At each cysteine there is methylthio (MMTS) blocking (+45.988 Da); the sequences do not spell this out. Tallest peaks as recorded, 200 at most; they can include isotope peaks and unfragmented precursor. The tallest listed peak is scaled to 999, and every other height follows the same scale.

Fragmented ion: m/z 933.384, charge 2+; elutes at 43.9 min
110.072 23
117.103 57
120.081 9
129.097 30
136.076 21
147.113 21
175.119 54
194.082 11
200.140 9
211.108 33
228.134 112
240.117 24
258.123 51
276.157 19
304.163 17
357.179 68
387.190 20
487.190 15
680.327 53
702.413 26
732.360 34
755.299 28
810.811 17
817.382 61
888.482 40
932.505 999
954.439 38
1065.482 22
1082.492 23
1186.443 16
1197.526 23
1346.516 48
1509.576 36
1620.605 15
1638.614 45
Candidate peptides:
1) VQEYCDQHHFQEEK 99%
PTMs: only the fixed ones
Matched intensity: 36%
Protein match: Nucleotide binding protein 1 (NUBP1, A0A8V0ZH90)
Location: 378-391
Peaks accounted for:
- imm. H, 110.072
- imm. F, 120.081
- imm. Y, 136.076
- y1, 147.113
- a2, 200.140
- b2-17, 211.108
- b2, 228.134
- y2, 276.157
- b3, 357.179
- y3-18, 387.190
- y5, 680.327
- y11^2+, 755.299
- y12-18^2+, 810.811
- y6, 817.382
- y7, 954.439
- y8-17, 1065.482
- y8, 1082.492
- b9, 1186.443
- y9, 1197.526
- y10, 1346.516
- y11, 1509.576
- y12-18, 1620.605
- y12, 1638.614

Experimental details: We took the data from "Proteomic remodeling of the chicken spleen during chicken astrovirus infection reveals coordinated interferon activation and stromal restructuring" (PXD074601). Sample from Gallus gallus. The study asks how chicken astrovirus infection, linked to white chick syndrome, changes the spleen proteome. Twenty-one-day-old specific-pathogen-free White Leghorn chickens were orally infected with the virus or given PBS, and spleens taken 4 days later were compared by label-free quantitative proteomics and integrated with earlier RNA-seq data. Experimental condition: strain: specific-pathogen-free White Leghorn; material: spleen; time: 4 days post-infection. The proteins underwent trypsin digestion. Tandem mass spectra were obtained on Q Exactive.